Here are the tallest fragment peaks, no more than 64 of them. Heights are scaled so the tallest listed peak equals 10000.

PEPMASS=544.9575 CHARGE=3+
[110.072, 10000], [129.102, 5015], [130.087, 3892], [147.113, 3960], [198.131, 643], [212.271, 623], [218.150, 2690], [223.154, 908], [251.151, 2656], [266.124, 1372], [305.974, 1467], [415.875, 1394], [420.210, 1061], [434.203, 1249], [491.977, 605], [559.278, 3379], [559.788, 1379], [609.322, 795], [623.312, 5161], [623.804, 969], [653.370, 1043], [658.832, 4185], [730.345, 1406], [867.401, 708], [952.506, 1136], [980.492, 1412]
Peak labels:
147.113	y(1) +K
218.150	y(2) +A
653.370	y(6)
730.345	b(7)
867.401	b(8) +H
434.203	b(8)^2
980.492	b(9) +L
559.278	b(10)^2 +H
623.312	b(11)^2 +Q
658.832	b(12)^2 +A
129.102	y(1)-18
130.087	y(1)-17
223.154	int. HL-28
251.151	int. HL
266.124	int. HQ
110.072	immonium H
Peptide candidates:
- [Delta:H(2)C(2)]-RGSNTTSHLHQAVAK: fair
Precursor neutral mass: 1631.851 Da

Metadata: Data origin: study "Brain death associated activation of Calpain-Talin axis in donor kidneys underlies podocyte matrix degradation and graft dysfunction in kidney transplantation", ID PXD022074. The sample was sourced from Homo sapiens. Experimental condition: run type: fraction series; material: kidney cortex biopsy, pooled; fraction: gel slice 15. Digestion enzyme: trypsin. Data were collected on Q Exactive HF.